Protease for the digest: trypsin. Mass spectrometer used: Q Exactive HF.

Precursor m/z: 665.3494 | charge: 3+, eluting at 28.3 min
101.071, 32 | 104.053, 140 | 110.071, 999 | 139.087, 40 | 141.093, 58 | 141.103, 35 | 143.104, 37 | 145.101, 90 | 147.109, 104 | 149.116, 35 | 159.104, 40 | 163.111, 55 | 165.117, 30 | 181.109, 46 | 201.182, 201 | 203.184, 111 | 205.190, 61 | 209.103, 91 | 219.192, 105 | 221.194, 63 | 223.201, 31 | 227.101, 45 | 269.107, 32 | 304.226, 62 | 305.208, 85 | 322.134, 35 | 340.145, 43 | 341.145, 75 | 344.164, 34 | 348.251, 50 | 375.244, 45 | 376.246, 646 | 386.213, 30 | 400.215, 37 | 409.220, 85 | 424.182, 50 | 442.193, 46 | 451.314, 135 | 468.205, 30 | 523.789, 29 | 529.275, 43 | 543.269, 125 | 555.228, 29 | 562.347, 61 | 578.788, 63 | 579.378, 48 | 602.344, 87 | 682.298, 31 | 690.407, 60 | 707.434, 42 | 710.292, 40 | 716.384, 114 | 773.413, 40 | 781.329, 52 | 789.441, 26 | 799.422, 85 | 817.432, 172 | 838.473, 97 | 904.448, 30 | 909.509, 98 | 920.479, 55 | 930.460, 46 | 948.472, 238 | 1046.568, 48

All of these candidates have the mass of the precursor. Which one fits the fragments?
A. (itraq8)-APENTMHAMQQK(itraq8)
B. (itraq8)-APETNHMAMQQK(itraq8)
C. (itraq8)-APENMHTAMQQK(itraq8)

The answer is (itraq8)-APENTMHAMQQK(itraq8), option A.

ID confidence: near certain
Assignments: 101.071 -> Q immonium; 104.053 -> M immonium; 110.071 -> H immonium; 181.109 -> internal HA-CO; 209.103 -> internal HA; 227.101 -> internal PE; 269.107 -> internal MH; 340.145 -> internal MHA; 341.145 -> internal PEN; 348.251 -> a1; 376.246 -> b1; 442.193 -> internal PENT; 451.314 -> y1; 523.789 -> y6²⁺; 543.269 -> b7²⁺; 562.347 -> y2-NH3; 578.788 -> b8²⁺; 579.378 -> y2; 602.344 -> b3; 690.407 -> y3-NH3; 707.434 -> y3; 710.292 -> internal PENTMH; 716.384 -> b4; 789.441 -> a5; 799.422 -> b5-H2O; 817.432 -> b5; 838.473 -> y4; 909.509 -> y5; 920.479 -> a6; 930.460 -> b6-H2O; 948.472 -> b6; 1046.568 -> y6